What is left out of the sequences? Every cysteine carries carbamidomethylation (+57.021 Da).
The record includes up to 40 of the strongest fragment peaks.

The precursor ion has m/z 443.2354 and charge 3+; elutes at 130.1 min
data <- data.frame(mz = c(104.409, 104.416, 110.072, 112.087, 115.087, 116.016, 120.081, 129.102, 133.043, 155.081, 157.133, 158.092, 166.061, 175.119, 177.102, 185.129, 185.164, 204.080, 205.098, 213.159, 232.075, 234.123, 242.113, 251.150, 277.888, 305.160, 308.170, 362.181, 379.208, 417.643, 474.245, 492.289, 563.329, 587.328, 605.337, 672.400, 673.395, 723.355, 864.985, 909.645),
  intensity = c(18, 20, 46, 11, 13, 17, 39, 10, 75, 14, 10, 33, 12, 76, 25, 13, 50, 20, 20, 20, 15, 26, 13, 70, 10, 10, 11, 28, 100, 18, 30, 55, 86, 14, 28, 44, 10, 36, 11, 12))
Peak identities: 110.072 [imm(H)]; 112.087 [imm(R-NH3)]; 120.081 [imm(F)]; 133.043 [imm(C(cam))]; 155.081 [internal GP]; 157.133 [internal AI-CO]; 158.092 [y1-NH3]; 175.119 [y1]; 177.102 [internal GF-CO]; 185.129 [internal AI]; 204.080 [internal CA-CO]; 205.098 [internal GF]; 232.075 [internal CA]; 242.113 [internal GPS]; 251.150 [b2]; 305.160 [y2-NH3]; 308.170 [b3]; 362.181 [y6(2+)]; 379.208 [y3]; 474.245 [b5-H2O]; 492.289 [y4]; 563.329 [y5]; 587.328 [b6-H2O]; 605.337 [b6]; 723.355 [y6]
What it could be: {"LHGPSICAIGFR": "99%"}
PTMs: only the fixed ones | Mass error: -1.7 ppm | Share of listed intensity explained: 75% | Bond coverage: 7 of 11 | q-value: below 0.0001 | Protein match: 4-hydroxyphenylpyruvate dioxygenase (hppD, A0ABR4RI68) | Residues: 76-87 | Order taken from the database: L1-H2, P4-I6, G10-F11

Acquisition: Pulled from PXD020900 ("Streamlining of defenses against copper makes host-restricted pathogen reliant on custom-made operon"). Organism: Bordetella bronchiseptica. Digestion was done with trypsin. Measurements were performed with Q Exactive as the instrument.